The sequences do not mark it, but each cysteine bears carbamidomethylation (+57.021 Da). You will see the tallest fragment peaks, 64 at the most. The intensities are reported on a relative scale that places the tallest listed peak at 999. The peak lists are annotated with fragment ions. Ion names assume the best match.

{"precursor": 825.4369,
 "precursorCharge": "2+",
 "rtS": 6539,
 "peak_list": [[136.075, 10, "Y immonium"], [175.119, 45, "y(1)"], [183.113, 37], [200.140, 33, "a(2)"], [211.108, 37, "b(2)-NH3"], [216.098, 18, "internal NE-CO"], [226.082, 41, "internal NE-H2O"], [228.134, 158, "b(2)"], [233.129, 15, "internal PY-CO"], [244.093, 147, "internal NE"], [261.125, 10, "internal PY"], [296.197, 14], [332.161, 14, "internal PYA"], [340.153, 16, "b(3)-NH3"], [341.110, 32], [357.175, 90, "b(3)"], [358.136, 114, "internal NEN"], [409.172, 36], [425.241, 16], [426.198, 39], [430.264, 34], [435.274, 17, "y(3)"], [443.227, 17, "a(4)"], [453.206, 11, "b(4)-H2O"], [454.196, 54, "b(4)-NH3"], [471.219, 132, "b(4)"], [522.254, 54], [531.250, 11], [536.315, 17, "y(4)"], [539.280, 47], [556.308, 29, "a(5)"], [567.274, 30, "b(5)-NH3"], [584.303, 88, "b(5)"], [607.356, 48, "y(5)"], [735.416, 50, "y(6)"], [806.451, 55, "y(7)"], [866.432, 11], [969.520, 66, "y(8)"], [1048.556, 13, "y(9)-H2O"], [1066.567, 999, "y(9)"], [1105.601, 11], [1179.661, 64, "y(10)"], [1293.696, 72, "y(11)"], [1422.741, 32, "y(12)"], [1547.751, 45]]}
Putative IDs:
1. INENLPYAQATFLR | possible
2. INENIPYAQATFLR | possible
These differ only by I and L, which have the same mass.
Precursor neutral mass: 1648.859 Da

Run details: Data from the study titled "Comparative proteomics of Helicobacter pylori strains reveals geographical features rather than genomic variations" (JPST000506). Digestion of the proteins employed trypsin.